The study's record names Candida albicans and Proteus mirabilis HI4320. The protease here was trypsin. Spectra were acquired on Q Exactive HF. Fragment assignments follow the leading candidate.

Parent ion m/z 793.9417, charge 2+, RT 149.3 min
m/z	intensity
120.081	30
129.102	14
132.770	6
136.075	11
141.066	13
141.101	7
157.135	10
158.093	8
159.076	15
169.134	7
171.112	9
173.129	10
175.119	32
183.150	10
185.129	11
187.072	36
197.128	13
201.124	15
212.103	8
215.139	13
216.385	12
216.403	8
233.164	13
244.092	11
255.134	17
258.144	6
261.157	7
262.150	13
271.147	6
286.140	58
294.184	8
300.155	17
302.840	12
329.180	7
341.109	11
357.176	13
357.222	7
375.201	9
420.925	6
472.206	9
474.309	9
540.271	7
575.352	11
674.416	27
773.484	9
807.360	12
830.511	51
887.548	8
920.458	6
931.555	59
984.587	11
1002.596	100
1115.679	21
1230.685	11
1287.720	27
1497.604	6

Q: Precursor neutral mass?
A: From (m/z − 1.00728) × 2 we get 1585.869 Da.

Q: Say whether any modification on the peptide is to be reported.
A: No modification to report.

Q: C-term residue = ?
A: The residue is arginine (R).

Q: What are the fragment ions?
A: 175.119: y1 +R | 262.150: y2 +S | 474.309: y4 +LV | 575.352: y5 +T | 674.416: y6 +V | 773.484: y7 +V | 830.511: y8 +G | 931.555: y9 +T | 1002.596: y10 +A | 1115.679: y11 +I | 1230.685: y12 +D | 1287.720: y13 +G | 187.072: b2 +GE | 300.155: b3 +I | 357.176: b4 +G | 472.206: b5 +D | 158.093: y1-NH3 | 984.587: y10-H2O | 159.076: a2 | 329.180: a4 | 157.135: internal IA-CO | 171.112: internal IG | 173.129: internal VT-CO | 185.129: internal IA | 197.128: internal TL-H2O | 201.124: internal VT | 215.139: internal TL | 258.144: internal TGV | 286.140: internal IGD

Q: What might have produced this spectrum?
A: GEIGDIATGVVTLVSR
Confidence in the match: high

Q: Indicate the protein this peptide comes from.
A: Biopolymer transport protein ExbB (exbB, B4F2Y7, Proteus mirabilis), residues 311 to 326.

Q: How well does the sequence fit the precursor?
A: Calc. m/z 793.9410, error +0.8 ppm.

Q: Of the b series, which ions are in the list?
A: b2, b3, b4 and b5.

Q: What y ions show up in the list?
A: y1, y2, y4, y5, y6, y7, y8, y9, y10, y11, y12 and y13.